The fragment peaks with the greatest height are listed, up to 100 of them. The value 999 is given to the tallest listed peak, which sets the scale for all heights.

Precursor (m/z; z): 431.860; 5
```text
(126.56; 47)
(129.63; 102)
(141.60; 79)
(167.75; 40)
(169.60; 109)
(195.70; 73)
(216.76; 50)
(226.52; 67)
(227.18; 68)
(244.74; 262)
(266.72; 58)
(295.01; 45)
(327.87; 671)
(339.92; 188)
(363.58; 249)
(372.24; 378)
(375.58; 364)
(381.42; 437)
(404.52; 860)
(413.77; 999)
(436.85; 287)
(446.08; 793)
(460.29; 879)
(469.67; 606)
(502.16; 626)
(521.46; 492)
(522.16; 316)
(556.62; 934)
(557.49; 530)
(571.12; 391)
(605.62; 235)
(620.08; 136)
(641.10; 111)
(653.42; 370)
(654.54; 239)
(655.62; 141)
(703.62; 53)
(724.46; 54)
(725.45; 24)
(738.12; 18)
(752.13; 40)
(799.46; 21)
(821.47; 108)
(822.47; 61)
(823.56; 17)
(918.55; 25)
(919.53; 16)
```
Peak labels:
556.62 y5
446.08 b4 or b12³⁺
521.46 b9²⁺
571.12 b10²⁺
372.24 y3
653.42 y6
821.47 y8
129.63 b2²⁺
227.18 y2-NH3
822.47 y8 M+1
724.46 y7
752.13 b14²⁺
918.55 y9
725.45 y7 M+1
919.53 y9 M+1
Matches: {"RTSTLTRPKVPPPAPPSKPK": "99%"}
Modifications: none | Formula: C97H167N29O26 | Matched intensity: 30% | Source protein: SH3 and PX domain-containing protein 2A (SH3PXD2A, Q5TCZ1) | Position in protein: 513-532 | Organism: Homo sapiens | Observed mass: 2154.264 Da

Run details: Taxonomy: Homo sapiens. Sample details: strain: MDA-MB-231; material: cell lysate; treatment: plated on fibrillar type I collagen; time: 90 min on collagen; extract: anti-GFP immunoprecipitation (GFP-Trap), on-bead digest. The digest was prepared with trypsin. These are HCD spectra acquired on Orbitrap Fusion. Low-resolution MS/MS; allow 0.5 m/z on fragment masses.